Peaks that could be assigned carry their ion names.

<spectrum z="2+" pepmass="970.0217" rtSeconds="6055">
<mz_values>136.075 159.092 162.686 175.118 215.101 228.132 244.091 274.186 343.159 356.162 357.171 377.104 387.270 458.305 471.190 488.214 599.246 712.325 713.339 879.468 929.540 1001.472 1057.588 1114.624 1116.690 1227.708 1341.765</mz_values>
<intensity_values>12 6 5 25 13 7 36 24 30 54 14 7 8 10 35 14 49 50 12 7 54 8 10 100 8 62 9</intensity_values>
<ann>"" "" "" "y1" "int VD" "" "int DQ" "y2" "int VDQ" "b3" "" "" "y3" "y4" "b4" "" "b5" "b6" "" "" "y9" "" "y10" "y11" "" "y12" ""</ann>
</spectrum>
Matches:
  C(pyrocam)IVDQLLGQGSEVVALVR | likely

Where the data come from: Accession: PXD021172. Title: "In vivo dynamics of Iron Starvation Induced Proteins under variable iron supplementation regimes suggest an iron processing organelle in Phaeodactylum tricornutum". Organism(s): Phaeodactylum tricornutum. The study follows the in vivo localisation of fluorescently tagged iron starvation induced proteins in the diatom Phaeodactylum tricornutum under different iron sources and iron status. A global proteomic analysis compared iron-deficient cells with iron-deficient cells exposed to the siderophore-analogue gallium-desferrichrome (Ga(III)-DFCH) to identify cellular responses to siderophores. Enzyme used for proteolysis: trypsin. The mass spectrometer was Q Exactive Plus.